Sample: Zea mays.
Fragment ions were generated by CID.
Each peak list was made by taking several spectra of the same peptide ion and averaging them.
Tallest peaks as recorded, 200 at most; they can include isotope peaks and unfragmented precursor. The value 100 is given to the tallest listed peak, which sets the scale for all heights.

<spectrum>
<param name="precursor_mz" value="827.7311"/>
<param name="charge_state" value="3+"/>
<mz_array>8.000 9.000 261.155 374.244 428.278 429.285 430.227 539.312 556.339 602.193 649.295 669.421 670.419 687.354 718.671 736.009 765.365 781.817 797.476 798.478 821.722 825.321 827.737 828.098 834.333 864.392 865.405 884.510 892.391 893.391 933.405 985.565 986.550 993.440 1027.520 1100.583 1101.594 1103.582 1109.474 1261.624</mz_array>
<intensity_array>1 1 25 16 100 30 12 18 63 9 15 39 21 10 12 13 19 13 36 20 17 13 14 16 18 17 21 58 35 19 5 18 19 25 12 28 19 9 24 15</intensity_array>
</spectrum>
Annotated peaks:
y4: 428.278
y5 +Q: 556.339
y6 +L: 669.421
y7 +Q: 797.476
y8 +S: 884.510
y9 +T: 985.565
y10 +D: 1100.583
y12++ +LC[+57.0215]: 687.354
b2 +FL: 261.155
b3 +L: 374.244
b5 +DC[+57.0215]: 649.295
b7 +GW: 892.391
b8 +T: 993.440
y5-NH3: 539.312
a7: 864.392
parent-H2O+++: 821.722
internal-TSQL: 430.227
y4 M+1: 429.285
y6 M+1: 670.419
y7 M+1: 798.478
b7 M+1: 893.391
y10 M+1: 1101.594
Proposed peptide: FLLDC[+57.0215]GWTDLC[+57.0215]DTSQLQPLAK
Match confidence: 99%
Close rivals: -
Modifications: carbamidomethylation on C5 and carbamidomethylation on C11
Elemental formula: C109H169N27O35S2
Matched intensity: 74%
Order not fixed by the main ion series: F1-L2, D4-C5, G6-W7, L10-C11, P18-K21